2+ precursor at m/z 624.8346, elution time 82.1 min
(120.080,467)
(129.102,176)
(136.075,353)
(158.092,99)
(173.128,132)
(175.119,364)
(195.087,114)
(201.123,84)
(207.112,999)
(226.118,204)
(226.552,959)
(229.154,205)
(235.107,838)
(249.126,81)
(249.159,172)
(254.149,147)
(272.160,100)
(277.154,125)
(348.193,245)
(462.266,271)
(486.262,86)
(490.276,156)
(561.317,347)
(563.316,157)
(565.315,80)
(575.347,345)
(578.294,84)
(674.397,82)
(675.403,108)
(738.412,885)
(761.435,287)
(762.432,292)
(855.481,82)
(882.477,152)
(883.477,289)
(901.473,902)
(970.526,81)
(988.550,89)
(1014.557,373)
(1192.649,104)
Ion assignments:
ion	m/z
y1+	175.119
y4+	462.266
y5+	575.347
y6+	738.412
y7+	901.473
y8+	1014.557
b2+	235.107
b3+	348.193
y1-NH3+	158.092
a2+	207.112
internal-IS-CO	173.128
internal-IS	201.123
internal-LY-CO	249.159
internal-LY	277.154
immonium F	120.080
immonium Y	136.075
Peptide call: SFLYYISTVR (prob. 0.99)
Modifications: none; Chemical formula: C60H89N13O16; Calculated monoisotopic mass: 1247.6550 Da; Share of listed intensity explained: 60%; Backbone bonds with an ion: 6 of 9; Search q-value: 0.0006; Observed mass: 1247.655 Da
Likely co-fragmented peptide: GTIVGHIGFPQSIAMIAR, 3+, precursor 623.35. Ions: b3+ 272.160, y4+ 490.276, y5+ 561.317, y6+ 674.397, y7+ 761.435, b9+ 882.477

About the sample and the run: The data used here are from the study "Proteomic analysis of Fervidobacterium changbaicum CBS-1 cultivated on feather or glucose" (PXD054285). In terms of species, the sample is from Fervidobacterium changbaicum. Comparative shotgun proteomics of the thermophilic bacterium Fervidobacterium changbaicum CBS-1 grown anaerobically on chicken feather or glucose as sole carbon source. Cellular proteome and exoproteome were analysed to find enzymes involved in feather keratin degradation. Recorded for this sample: strain: CBS-1; genome: CP026721. Proteins were proteolysed with trypsin. What were the spectra measured on? Orbitrap Exploris 480.